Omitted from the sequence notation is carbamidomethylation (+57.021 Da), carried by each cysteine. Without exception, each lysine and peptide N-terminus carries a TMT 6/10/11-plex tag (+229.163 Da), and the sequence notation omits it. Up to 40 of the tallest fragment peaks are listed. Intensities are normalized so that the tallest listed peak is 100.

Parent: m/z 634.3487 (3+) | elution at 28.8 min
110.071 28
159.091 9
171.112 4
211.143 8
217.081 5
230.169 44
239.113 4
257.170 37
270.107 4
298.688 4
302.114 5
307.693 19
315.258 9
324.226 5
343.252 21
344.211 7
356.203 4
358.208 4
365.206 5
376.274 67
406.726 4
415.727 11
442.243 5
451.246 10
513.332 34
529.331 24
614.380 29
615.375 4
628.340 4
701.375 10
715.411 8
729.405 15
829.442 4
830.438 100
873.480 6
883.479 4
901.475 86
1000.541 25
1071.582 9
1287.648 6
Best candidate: LWWDAVATDTHK - firm, 99%
Formula: C83[13C]8H135N19[15N]2O23 | Matched intensity: 93% | Bond coverage: 11 of 11 | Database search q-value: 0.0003 | Protein match: Alpha-mannosidase (MAN2B2, A0A8V0Y9V3) | Protein positions: 159-170 | Taxon: Gallus gallus
Interpreted peaks:
110.071 Imm-H
159.091 Imm-W
171.112 AV internal
217.081 TD internal
230.169 tag ion
239.113 TH internal
257.170 y2^2+
298.688 y3-H2O^2+
302.114 WD internal
307.693 y3^2+
315.258 a1
343.252 b1
356.203 y4-H2O^2+
365.206 y4^2+
376.274 y1
406.726 y5-H2O^2+
415.727 y5^2+
442.243 y6-H2O^2+
451.246 y6^2+
513.332 y2
529.331 b2
614.380 y3
628.340 prec-H2O^3+
715.411 b3
729.405 y4
830.438 b4
873.480 a5
901.475 b5
1000.541 b6
1071.582 b7
1287.648 b9

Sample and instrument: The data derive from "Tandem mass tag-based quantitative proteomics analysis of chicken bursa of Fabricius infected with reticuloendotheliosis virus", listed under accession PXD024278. Organism: Gallus gallus. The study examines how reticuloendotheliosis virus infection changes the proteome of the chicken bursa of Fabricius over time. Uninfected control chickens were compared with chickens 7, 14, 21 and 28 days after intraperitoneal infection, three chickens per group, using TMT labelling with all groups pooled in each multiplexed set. The sample: strain: specific-pathogen-free chicken; material: bursa of Fabricius; fraction: 5. Proteins were proteolysed with trypsin. These are HCD spectra acquired on Q Exactive Plus.